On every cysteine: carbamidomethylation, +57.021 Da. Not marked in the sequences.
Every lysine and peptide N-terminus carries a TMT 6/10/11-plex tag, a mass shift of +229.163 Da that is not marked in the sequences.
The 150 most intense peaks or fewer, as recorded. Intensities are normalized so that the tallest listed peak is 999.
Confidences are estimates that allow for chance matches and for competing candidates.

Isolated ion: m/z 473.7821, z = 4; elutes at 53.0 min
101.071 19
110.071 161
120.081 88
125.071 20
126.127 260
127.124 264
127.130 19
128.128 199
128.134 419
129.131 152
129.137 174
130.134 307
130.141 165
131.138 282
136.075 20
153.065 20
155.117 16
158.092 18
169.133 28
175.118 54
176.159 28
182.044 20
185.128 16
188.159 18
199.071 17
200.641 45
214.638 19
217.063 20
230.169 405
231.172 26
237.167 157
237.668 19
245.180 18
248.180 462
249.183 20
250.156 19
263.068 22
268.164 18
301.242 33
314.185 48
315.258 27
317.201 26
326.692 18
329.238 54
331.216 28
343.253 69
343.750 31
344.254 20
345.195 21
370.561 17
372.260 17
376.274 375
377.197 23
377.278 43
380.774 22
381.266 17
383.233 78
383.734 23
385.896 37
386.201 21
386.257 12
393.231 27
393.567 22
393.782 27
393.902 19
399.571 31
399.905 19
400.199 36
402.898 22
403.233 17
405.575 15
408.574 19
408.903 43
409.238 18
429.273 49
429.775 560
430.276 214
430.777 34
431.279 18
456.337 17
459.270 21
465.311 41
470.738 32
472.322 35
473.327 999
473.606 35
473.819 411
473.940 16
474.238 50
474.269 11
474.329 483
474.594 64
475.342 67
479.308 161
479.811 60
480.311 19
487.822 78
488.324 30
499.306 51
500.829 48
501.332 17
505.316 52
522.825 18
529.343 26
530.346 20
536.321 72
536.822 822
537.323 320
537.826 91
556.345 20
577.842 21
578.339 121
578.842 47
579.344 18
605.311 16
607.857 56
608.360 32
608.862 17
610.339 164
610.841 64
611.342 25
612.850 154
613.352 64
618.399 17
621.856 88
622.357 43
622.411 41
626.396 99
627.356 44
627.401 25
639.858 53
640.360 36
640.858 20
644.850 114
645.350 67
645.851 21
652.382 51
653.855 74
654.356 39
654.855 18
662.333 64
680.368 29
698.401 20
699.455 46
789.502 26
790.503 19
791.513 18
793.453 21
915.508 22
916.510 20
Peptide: VKGDVDM[+15.9949]SLPK, confident, 99%
Mods: oxidation on M7
Formula: C75[13C]12H149N16[15N]3O24S
Theoretical neutral mass: 1891.1057 Da
Precursor mass error: -3.4 ppm
Intensity explained: 51%
Cleavages seen: 10 of 10
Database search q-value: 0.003
Protein: AHNAK nucleoprotein (Ahnak, E9Q616)
Organism: Mus musculus
Measured neutral mass: 1891.099 Da
Order not shown by the fragments: none
Peak identities:
ion	m/z
reporter	126.127
reporter	127.124
reporter	127.130
reporter	128.128
reporter	128.134
reporter	129.131
reporter	129.137
reporter	130.134
reporter	130.141
reporter	131.138
tag ion	230.169
tag ion isotope	231.172
y2 2+	237.167
y2 2+ isotope	237.668
a1	301.242
b1	329.238
b2 2+	343.750
b2 2+ isotope	344.254
b3 2+	372.260
y1	376.274
y1 isotope	377.278
b4 2+	429.775
b4 2+ isotope	430.276
b4 2+ 2nd isotope	430.777
b4 2+ 3rd isotope	431.279
b5 2+	479.308
b5 2+ isotope	479.811
b5 2+ 2nd isotope	480.311
b6 2+	536.822
b6 2+ isotope	537.323
b6 2+ 2nd isotope	537.826
b7 2+	610.339
b7 2+ isotope	610.841
b7 2+ 2nd isotope	611.342
b8-H2O 2+	644.850
b8-H2O 2+ isotope	645.350
b8-H2O 2+ 2nd isotope	645.851
b8 2+	653.855
b8 2+ isotope	654.356
b8 2+ 2nd isotope	654.855

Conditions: Source species: Mus musculus. Sample conditions: material: CD4+ T cell blasts; extract: streptavidin affinity purification; mixed: p110δ-AviTag vs control pull-down, unstimulated vs TCR-stimulated. Protein digestion was performed with trypsin. Instrument: Q Exactive Plus, HCD.